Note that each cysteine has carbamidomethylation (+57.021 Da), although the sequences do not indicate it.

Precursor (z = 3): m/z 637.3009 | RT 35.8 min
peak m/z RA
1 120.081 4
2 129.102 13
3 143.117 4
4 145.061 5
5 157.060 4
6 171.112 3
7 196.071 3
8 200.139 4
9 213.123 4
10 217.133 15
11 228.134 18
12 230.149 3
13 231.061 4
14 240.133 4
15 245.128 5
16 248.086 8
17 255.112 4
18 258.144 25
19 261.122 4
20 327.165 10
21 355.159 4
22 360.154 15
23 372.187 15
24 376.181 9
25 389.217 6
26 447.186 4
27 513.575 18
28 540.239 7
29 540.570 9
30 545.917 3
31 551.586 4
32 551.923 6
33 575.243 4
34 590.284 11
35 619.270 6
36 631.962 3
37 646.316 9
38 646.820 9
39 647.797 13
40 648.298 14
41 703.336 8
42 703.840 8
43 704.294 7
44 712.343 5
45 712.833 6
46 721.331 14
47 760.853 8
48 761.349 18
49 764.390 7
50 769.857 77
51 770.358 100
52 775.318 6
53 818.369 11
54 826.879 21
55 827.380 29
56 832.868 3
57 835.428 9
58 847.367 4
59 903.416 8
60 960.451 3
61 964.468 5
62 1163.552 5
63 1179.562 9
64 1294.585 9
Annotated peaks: y2 248.086, y3 376.181, y6 764.390, y7 835.428, y8 964.468, y10 1179.562, y10++ 590.284, y11 1294.585, y11++ 647.797, y12++ 721.331, y13++ 769.857, y14++ 826.879, y14+++ 551.586, b2 145.061, b3 258.144, b4 372.187, b8 818.369, y2-NH3 231.061, y4-H2O++ 261.122, y5-NH3 619.270, y13-H2O++ 760.853, y13-NH3++ 761.349, y16-NH3++ 903.416, b3-H2O 240.133, b4-NH3 355.159, a3 230.149, int GI-CO 143.117, int GI 171.112, int AK 200.139, int PF-CO 217.133, int IN 228.134, int PF 245.128, int PFD 360.154, int KPY 389.217, int PFDS 447.186, int PFDSQ 575.243, immonium F 120.081, y14+++ M+1 551.923, y11++ M+1 648.298, y13++ M+1 770.358, y14++ M+1 827.380
Peptide call: SGINPFDSQEAKPYKND [0.99]
Molecular formula: C83H124N22O30; Theoretical neutral mass: 1908.8854 Da; Bond coverage: 12 of 16; From protein: COP9 signalosome complex subunit 2 (COPS2, P61201)

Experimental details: The biological material was derived from Homo sapiens. Ion dissociation was performed by HCD.